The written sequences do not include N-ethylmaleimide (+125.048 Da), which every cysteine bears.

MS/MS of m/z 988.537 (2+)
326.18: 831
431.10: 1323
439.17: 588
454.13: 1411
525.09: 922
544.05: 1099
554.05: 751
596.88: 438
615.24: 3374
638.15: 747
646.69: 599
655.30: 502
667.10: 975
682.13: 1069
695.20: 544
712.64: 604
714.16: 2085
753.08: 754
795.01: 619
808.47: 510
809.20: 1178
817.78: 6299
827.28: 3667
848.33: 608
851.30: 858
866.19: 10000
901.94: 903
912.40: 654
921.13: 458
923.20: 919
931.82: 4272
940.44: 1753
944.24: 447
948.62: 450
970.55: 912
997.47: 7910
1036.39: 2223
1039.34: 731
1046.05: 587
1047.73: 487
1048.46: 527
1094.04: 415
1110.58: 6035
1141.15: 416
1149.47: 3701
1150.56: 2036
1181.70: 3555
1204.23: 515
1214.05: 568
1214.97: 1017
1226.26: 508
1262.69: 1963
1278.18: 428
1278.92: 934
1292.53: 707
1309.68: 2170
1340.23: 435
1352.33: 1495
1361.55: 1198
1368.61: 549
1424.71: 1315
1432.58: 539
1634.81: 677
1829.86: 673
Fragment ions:
y3+ +FHK 431.10
y4+ +I 544.05
y5+ +A 615.24
y6+ +V 714.16
y7+ +L 827.28
y8+ +L 940.44
y9+ +G 997.47
y10+ +I 1110.58
y11+ +A 1181.70
y12+ +Q 1309.68
y12++ 655.30
y13+ +D 1424.71
y15+ +PL 1634.81
y15++ 817.78
y16++ +C 931.82
b3+ +[Acetyl]-ACP 439.17
b5+ +LD 667.10
b7+ +QA 866.19
b9+ +IG 1036.39
b10+ +L 1149.47
b11+ +L 1262.69
b12+ +V 1361.55
b13+ +A 1432.58
b16+ +IFH 1829.86
b7-H2O+ 848.33
b10+ 13C 1150.56
Putative peptide: [Acetyl]-ACPLDQAIGLLVAIFHK
Confidence: 0.99
Calculated mass: 1975.0601 Da | Share of listed intensity explained: 72% | Cleavages seen: 15 of 16 | Protein match: Protein S100-A6 (S100a6, P14069) | Species: Mus musculus | Neutral mass: 1975.059 Da | Order not shown by the fragments: F15-H16

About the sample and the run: Proteolytic enzyme: trypsin. MS instrument: Orbitrap Fusion Lumos | fragmentation: CID. Fragments were measured at unit resolution, so match them within 0.5 m/z.